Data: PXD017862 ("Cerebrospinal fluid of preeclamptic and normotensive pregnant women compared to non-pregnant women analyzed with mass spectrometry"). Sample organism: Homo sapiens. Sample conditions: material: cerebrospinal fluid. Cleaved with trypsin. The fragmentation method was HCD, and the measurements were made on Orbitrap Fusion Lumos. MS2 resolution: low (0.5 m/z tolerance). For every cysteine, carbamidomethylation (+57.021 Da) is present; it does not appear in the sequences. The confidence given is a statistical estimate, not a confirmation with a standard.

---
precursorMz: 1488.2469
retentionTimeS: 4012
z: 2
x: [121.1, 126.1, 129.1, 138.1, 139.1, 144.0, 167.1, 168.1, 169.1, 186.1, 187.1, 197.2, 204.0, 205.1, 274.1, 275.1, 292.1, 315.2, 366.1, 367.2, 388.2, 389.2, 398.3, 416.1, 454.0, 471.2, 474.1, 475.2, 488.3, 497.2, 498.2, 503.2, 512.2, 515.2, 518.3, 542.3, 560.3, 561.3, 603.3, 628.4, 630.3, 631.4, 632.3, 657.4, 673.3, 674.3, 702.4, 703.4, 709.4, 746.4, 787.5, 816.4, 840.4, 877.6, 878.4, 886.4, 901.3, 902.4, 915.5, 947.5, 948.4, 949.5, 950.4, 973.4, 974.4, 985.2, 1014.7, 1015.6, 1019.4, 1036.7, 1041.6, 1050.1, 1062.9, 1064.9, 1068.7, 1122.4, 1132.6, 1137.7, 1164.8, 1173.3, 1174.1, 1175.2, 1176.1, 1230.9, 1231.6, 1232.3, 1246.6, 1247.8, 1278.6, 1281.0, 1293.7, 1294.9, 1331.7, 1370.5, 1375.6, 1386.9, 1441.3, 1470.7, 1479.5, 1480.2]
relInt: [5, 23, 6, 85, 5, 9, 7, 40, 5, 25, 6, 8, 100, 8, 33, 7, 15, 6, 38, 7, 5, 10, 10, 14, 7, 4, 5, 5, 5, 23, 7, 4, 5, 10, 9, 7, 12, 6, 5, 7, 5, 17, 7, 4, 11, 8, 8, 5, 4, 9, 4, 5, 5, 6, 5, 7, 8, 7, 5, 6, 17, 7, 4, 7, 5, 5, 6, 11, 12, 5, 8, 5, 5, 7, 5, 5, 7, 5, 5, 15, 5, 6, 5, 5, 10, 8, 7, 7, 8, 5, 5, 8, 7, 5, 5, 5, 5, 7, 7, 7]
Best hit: ADQTVLTEDEKKELENLAAMDLELQ(deam)K (confidence 85%)
PTMs: deamidation on Q25 | Formula: C126H211N31O49S | Monoisotopic mass: 2974.4693 Da | Intensity explained: 25% | Cleavages seen: 16 of 25 | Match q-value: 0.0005 | Protein match: Secretogranin-1 (CHGB, P05060) | Measured neutral mass: 2974.479 Da
Assignments:
129.1 → y1-H2O+
187.1 → b2+
315.2 → b3+
388.2 → a4+
389.2 → y3+
398.3 → b4-H2O+
416.1 → b4+
497.2 → b5-H2O+
515.2 → b5+
518.3 → y4+
628.4 → b6+
631.4 → y5+
632.3 → y5+ 13C
746.4 → y6+
840.4 → b8-H2O+
877.6 → y7+
948.4 → y8+
949.5 → y8+ 13C
973.4 → b9+
974.4 → b9+ 13C
1019.4 → y9+
1132.6 → y10+
1173.3 → b21++
1231.6 → y21++
1246.6 → y11+
1247.8 → y11+ 13C
1375.6 → y12+